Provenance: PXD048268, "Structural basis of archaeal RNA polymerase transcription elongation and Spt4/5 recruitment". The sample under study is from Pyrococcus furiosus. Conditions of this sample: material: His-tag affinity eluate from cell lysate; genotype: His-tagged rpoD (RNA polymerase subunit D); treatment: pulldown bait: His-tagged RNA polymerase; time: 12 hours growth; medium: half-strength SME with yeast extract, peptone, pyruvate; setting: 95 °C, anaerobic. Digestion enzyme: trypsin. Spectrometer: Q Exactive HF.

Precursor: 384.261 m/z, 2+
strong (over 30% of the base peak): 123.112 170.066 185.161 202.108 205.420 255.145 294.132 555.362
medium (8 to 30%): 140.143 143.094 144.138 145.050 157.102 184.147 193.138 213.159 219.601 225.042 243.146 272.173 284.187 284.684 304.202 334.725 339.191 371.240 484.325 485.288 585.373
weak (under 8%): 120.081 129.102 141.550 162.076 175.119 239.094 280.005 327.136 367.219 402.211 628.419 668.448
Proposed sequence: VLAIVPR, near certain, 99%
PTMs: none
Elemental formula: C36H66N10O8
Bond coverage: 6 of 6
Residues whose order the peaks leave open: none
Annotated peaks: y1 (175.119) | y2 (272.173) | y3 (371.240) | y4 (484.325) | y5 (555.362) | y6 (668.448) | y6^2+ (334.725) | b2 (213.159) | y2-17 (255.145)